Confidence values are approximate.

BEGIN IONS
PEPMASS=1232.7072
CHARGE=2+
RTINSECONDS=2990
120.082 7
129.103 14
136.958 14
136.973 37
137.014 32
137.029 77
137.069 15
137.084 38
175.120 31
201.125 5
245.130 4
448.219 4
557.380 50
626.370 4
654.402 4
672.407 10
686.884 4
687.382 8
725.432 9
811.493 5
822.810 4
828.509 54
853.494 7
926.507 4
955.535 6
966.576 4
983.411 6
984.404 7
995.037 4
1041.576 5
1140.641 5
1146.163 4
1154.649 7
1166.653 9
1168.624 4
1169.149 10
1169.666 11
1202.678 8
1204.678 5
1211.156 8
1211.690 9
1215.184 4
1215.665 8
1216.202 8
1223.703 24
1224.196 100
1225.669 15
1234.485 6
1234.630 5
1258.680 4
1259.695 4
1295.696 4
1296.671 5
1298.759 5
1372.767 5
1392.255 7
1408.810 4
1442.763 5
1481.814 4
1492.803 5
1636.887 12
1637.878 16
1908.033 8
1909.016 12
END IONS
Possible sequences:
* KGAALNAVQIAEELIDRDLVAVR (0.99)
Elemental formula: C107H186N32O34; Calculated monoisotopic mass: 2463.3809 Da; Precursor mass error: +7.7 ppm; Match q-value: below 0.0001; Order taken from the database: K1-N6, A11-E12, L14-D16, L19-V22
Assignments:
  175.120 y1
  557.380 y5
  672.407 y6
  828.509 y7
  1298.759 y11
  955.535 y17++
  626.370 b7
  725.432 b8
  853.494 b9
  966.576 b10
  1166.653 b12
  1295.696 b13
  1636.887 b16
  1908.033 b18
  654.402 y6-H2O
  811.493 y7-NH3
  926.507 y8-NH3
  1481.814 y13-NH3
  1223.703 precursor-H2O++
  1224.196 precursor-NH3++
  1637.878 b16 13C

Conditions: Species listed for the study: Nitratidesulfovibrio vulgaris str. Hildenborough and Methanococcus maripaludis S2. Sample details: material: whole cells; medium: CCMA medium, anaerobic, 37 °C; time: stationary phase. Enzyme: trypsin. Run on Orbitrap Exploris 480, fragmented with HCD.